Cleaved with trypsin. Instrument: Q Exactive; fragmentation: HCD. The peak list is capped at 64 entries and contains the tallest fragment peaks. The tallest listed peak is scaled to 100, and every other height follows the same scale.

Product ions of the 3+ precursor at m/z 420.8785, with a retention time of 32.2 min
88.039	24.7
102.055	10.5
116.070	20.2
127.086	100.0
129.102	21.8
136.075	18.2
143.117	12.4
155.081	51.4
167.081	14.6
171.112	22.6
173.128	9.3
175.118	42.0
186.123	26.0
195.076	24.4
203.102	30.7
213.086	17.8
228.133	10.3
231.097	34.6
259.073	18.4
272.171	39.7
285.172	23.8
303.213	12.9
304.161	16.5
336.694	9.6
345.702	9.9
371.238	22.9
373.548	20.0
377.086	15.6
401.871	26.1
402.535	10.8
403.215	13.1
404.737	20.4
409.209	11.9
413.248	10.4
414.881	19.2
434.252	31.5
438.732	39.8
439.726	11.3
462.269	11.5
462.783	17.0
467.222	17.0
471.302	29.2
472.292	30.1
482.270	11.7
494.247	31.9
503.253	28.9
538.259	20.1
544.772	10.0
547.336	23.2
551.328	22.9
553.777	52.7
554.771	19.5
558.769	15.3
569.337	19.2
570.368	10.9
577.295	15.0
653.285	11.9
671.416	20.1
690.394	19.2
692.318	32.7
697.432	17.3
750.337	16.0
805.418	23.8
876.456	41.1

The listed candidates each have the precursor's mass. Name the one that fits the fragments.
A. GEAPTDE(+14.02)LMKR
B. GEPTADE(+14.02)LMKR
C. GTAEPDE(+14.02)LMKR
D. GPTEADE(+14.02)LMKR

Candidate D, GPTEADE(+14.02)LMKR. Matching b and y ions: 8 for A, 10 for B, 8 for C and 13 for D.

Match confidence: very likely, 90%
Fragment matches:
imm D	88.039
imm E	102.055
a2	127.086
b2	155.081
y1	175.118
a3	228.133
y2	303.213
y5-18^2	336.694
y5^2	345.702
y10^3	401.871
y6^2	403.215
y3	434.252
y7^2	438.732
y8-18^2	494.247
y8^2	503.253
y9-18^2	544.772
y4	547.336
y9^2	553.777
y5	690.394
y6	805.418
y7	876.456